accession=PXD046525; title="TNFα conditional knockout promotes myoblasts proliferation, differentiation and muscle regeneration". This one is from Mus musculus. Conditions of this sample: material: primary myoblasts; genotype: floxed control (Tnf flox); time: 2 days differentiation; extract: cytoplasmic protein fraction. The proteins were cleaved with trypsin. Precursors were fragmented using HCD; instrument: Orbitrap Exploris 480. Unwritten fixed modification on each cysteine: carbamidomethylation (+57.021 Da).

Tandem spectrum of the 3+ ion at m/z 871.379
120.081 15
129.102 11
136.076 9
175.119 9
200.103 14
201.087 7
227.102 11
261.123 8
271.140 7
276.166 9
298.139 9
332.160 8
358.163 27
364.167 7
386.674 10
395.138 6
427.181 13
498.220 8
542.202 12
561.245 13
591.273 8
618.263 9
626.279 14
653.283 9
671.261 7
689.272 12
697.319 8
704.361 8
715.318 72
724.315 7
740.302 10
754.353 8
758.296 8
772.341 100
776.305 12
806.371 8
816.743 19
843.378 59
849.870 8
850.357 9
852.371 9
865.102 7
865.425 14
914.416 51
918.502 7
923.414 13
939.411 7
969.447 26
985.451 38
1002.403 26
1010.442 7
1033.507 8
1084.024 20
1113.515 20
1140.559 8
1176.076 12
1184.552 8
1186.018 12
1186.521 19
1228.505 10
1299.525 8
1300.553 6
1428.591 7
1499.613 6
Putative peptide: FSFCFSPEPEAEAQAAAGPGPCER
Est. probability: 99%
Also possible: none
Modified residues: only the fixed ones
Chemical formula: C113H162N30O38S2
Monoisotopic mass: 2611.1108 Da
Explained intensity: 67%
Bonds covered: 16 of 23
Source protein: Sequestosome-1 (Sqstm1, Q64337)
Protein's organism: Mus musculus
Observed mass: 2611.115 Da
Fragment annotation:
immonium F: 120.081
y1: 175.119
internal AQ: 200.103
internal EA: 201.087
internal PE: 227.102
internal AQA: 271.140
internal PEA: 298.139
internal FSP: 332.160
y6^2: 358.163
b3-18: 364.167
y7^2: 386.674
internal SFC: 395.138
internal EPEA: 427.181
internal PEAEA: 498.220
b4: 542.202
y4: 561.245
y5: 618.263
internal PEAEAQ: 626.279
b5-18: 671.261
b5: 689.272
y6: 715.318
b6-18: 758.296
y7: 772.341
b6: 776.305
y8: 843.378
y9: 914.416
y10: 985.451
b8: 1002.403
y11: 1113.515
y12: 1184.552
b10: 1228.505
b11: 1299.525
b12: 1428.591
b13: 1499.613